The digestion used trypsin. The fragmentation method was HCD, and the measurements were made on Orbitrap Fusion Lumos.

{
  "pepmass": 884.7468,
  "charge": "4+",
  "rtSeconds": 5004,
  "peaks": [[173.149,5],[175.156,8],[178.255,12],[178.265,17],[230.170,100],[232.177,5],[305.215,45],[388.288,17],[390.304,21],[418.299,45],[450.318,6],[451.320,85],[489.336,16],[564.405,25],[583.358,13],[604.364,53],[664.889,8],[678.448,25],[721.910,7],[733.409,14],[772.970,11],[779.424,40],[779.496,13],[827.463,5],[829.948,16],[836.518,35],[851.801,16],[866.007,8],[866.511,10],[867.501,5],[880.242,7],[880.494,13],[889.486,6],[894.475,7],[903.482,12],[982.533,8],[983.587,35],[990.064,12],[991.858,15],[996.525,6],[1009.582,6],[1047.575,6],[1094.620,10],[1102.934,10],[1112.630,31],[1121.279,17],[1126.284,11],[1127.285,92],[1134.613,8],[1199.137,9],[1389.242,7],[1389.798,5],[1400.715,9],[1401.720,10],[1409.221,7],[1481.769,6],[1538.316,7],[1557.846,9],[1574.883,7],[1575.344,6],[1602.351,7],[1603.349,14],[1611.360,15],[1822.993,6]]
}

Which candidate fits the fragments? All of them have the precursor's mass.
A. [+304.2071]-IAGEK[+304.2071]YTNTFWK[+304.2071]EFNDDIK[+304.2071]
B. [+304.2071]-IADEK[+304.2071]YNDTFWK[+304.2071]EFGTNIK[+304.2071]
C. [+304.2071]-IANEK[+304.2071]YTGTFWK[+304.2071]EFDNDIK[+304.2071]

B. Series b and y, matched ions: 5 for A, 24 for B and 5 for C.

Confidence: confident
Interpreted peaks: 451.320 is y1; 604.364 is b3; 305.215 is cleaved tag; 418.299 is b1; 779.424 is b8^2; 983.587 is y6; 836.518 is y5; 1112.630 is y7; 564.405 is y2; 678.448 is y3; 390.304 is a1; 851.801 is b13^3; 829.948 is b9^2; 489.336 is b2; 733.409 is b4; 779.496 is y4; 880.494 is prec-17^4; 583.358 is b5^2; 903.482 is b10^2; 990.064 is y11^2; 772.970 is y8^2; 866.511 is y9^2 M+1; 1094.620 is y7-18; 1557.846 is b8; 664.889 is b6^2; 866.007 is y9^2; 721.910 is b7^2; 880.242 is prec-18^4; 894.475 is b10-18^2; 996.525 is b11^2; 1047.575 is y12^2; 867.501 is TFWK[+304.2071] internal